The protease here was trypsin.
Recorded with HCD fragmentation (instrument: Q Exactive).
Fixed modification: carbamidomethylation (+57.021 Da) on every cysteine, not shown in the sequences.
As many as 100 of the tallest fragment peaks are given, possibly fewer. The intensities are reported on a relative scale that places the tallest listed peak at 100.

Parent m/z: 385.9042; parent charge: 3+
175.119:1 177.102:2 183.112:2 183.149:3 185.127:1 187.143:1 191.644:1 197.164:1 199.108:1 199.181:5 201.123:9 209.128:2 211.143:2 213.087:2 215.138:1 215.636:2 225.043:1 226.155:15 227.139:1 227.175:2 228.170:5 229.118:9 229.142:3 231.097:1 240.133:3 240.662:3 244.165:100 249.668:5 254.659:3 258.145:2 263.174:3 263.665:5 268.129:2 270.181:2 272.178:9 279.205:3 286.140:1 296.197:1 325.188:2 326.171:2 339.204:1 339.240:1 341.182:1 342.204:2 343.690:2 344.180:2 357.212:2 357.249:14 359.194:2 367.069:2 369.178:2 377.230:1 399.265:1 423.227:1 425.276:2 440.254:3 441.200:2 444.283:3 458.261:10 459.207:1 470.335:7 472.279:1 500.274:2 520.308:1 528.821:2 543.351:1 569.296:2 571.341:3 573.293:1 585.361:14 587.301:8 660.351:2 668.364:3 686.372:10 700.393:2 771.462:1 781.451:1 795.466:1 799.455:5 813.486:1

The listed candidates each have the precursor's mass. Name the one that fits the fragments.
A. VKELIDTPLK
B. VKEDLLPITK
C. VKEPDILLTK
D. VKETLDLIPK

D
Matched ions (b and y): 5 for A, 4 for B, 5 for C and 12 for D.

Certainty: 99%
Fragment matches:
187.143 int(TL-CO)
199.181 int(LI-CO)
201.123 int(LD-CO)
211.143 b2-NH3
213.087 int(ET-H2O)
215.138 int(TL)
226.155 y2-H2O
227.139 y2-NH3
227.175 int(LI)
228.170 b2
229.118 int(LD)
231.097 int(ET)
240.133 int(KE-H2O)
244.165 y2
258.145 int(KE)
326.171 int(ETL-H2O)
339.204 b3-H2O
339.240 y3-H2O
341.182 int(KET-H2O)
342.204 int(LDL)
343.690 b6++
344.180 int(ETL)
357.212 b3
357.249 y3
359.194 int(KET)
440.254 b4-H2O
458.261 b4
459.207 int(ETLD)
470.335 y4
472.279 int(KETL)
520.308 y9-NH3++
528.821 y9++
543.351 a5
571.341 b5
585.361 y5
668.364 b6-H2O
686.372 b6
771.462 a7
781.451 b7-H2O
799.455 b7